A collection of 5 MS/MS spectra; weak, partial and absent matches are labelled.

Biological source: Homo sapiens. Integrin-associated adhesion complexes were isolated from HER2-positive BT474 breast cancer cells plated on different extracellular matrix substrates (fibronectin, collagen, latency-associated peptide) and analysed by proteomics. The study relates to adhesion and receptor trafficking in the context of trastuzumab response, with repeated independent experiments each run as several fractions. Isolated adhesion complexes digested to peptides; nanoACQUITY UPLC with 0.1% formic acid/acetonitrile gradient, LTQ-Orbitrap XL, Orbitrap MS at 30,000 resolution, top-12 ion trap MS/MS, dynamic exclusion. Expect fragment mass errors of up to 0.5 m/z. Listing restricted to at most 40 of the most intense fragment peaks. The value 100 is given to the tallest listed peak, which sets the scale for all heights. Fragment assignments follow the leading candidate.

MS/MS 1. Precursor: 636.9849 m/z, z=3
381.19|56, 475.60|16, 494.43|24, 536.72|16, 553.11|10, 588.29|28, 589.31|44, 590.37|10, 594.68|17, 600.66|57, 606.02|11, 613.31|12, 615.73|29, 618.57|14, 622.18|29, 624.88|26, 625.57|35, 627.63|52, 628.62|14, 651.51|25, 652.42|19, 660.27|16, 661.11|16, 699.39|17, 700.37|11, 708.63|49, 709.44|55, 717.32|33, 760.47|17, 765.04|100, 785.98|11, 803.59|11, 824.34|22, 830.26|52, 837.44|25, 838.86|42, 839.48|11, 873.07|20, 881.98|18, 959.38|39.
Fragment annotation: 381.19 is y3 | 494.43 is y4 | 622.18 is y5 | 709.44 is y6 | 837.44 is y7 | 838.86 is y14^2+ | 588.29 is b5 | 717.32 is b6 | 959.38 is b8 | 536.72 is b9^2+ | 600.66 is b10^2+ | 708.63 is b12^2+ | 765.04 is b13^2+ | 699.39 is b6-H2O or b12-H2O^2+
Ranking:
1. TMQNLEIELQSQLSMK[+15.9949]	high
Elemental formula: C79H137N21O29S2 | Residues the ladder does not order: T1-M2, Q3-L5, I7-E8, S14-K16

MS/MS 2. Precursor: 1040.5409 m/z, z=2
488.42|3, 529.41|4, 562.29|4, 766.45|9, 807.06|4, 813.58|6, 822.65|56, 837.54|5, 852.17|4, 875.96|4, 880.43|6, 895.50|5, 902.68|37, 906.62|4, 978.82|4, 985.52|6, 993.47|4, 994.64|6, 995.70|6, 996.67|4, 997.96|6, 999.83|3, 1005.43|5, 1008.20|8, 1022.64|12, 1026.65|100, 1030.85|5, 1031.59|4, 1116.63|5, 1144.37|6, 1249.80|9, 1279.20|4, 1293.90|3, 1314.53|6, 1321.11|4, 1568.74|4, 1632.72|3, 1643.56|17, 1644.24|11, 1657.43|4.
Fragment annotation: none
Ranking: none found

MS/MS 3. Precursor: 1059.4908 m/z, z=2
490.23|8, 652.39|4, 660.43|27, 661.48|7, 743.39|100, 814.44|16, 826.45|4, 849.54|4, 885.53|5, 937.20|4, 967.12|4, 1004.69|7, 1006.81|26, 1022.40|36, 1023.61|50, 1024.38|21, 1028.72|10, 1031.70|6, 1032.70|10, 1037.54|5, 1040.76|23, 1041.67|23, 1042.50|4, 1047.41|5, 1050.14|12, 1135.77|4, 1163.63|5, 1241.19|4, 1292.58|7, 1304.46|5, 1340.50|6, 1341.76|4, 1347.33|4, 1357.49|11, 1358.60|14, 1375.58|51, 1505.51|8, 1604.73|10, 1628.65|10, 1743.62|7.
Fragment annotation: none
Ranking: unidentified

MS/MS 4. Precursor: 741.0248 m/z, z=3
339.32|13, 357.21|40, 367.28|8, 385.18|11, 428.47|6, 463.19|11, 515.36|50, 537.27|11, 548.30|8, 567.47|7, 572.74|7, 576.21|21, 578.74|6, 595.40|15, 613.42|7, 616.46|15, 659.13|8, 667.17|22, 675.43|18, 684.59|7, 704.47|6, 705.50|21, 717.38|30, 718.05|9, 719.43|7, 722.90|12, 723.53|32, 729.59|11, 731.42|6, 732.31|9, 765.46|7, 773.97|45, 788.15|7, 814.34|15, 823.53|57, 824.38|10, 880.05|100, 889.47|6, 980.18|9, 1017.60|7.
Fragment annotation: none
Ranking: no reliable match

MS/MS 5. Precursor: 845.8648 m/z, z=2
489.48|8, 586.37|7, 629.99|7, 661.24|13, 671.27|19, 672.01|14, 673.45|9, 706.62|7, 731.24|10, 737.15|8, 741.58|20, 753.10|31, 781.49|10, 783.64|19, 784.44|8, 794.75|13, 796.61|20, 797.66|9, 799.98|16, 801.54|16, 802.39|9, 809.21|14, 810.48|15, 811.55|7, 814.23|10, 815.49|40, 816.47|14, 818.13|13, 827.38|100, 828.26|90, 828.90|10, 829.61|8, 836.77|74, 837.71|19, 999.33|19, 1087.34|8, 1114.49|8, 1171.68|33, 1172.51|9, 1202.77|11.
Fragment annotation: none
Ranking: not identified